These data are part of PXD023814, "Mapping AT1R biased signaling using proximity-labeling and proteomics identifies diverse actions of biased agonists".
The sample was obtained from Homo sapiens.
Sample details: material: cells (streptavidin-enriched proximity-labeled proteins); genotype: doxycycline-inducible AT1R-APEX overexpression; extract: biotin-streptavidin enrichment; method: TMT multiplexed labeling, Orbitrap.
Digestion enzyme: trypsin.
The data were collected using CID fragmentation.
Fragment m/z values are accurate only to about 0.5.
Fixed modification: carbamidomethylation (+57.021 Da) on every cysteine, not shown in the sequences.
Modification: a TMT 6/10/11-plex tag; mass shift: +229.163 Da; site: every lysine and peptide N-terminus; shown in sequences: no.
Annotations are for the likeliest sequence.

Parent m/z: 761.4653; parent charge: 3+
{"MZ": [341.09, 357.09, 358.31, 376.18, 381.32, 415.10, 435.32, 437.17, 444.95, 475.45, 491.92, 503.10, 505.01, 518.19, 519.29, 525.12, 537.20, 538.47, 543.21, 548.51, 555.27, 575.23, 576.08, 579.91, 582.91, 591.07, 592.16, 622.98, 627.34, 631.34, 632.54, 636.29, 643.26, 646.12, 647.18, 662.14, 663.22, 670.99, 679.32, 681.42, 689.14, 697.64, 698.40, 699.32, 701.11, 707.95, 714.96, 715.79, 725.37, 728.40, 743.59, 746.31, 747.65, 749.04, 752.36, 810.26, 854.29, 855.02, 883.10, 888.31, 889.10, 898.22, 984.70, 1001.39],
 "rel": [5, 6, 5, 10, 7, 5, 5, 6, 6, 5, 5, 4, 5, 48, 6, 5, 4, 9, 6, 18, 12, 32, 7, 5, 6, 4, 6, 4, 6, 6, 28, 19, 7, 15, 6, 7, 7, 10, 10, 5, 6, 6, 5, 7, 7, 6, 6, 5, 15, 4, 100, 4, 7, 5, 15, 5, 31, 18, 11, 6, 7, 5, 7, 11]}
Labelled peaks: 518.19 is y4, 575.23 is y5 +G, 646.12 is y6 +A, 888.31 is y8 +QN, 1001.39 is y9 +L, 548.51 is b8++, 854.29 is b14++, 883.10 is b15++ +G, 632.54 is b10-H2O++, 519.29 is y4 isotope, 576.08 is y5 isotope, 647.18 is y6 isotope
Plausible peptides:
* VVSLQLLLSVLQNAGPVFR (0.90)
Elemental formula: C103[13C]4H181N26[15N]O27 | Monoisotopic mass: 2281.3725 Da | Precursor mass error: +0.7 ppm | Intensity explained: 32% | Backbone bonds with an ion: 6 of 18 | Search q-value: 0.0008 | Protein: Brefeldin A-inhibited guanine nucleotide-exchange protein 2 (ARFGEF2, Q9Y6D5) | Precursor neutral mass: 2281.374 Da | Residues the ladder does not order: V1-L8, S9-V10, Q12-N13, P16-R19